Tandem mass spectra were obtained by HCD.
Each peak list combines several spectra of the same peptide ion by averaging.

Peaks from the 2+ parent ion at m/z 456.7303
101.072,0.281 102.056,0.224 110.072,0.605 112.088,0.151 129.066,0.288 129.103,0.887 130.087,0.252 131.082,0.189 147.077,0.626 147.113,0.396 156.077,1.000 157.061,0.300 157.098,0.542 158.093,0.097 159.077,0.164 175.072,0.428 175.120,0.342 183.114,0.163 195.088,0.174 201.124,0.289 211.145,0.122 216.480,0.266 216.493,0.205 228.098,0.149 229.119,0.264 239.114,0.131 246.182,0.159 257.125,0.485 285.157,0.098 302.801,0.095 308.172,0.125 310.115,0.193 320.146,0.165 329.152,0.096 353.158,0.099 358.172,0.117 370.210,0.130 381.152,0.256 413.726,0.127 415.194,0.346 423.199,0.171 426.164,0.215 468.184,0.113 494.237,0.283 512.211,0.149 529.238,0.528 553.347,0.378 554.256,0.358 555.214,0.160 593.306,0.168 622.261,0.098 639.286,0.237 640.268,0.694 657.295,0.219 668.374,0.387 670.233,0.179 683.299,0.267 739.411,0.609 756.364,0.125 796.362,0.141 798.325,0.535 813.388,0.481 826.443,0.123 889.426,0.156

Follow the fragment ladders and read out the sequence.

Precursor (2+) at m/z 456.7303: neutral mass 911.446 Da.

From a start of water plus a proton (19.018), the y ions read from the C-terminal end:
y1 156.077: +137.059 = H
y2 257.125: +101.048 = T
y3 358.172: +101.047 = T
y4 415.194: +57.022 = G
y5 529.238: +114.044 = N
y6 657.295: +128.057 = Q
y7 756.364: +99.069 = V
y8 813.388: +57.024 = G
The whole peptide (MH+) lies 99.07 above the last y ion, matching V

The sequence assigned to this spectrum is VGVQNGTTH, and its computed mass is 911.446 Da.

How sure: very strong, 99%
Annotation:
156.08  y1
257.13  y2
358.17  y3
415.19  y4
529.24  y5
657.30  y6
329.15  y6++
756.36  y7
813.39  y8
157.10  b2
239.11  y2-H2O
512.21  y5-NH3
640.27  y6-NH3
320.15  y6-H2O++
796.36  y8-NH3
129.10  a2
285.16  GVQ internal
101.07  imm(Q)
110.07  imm(H)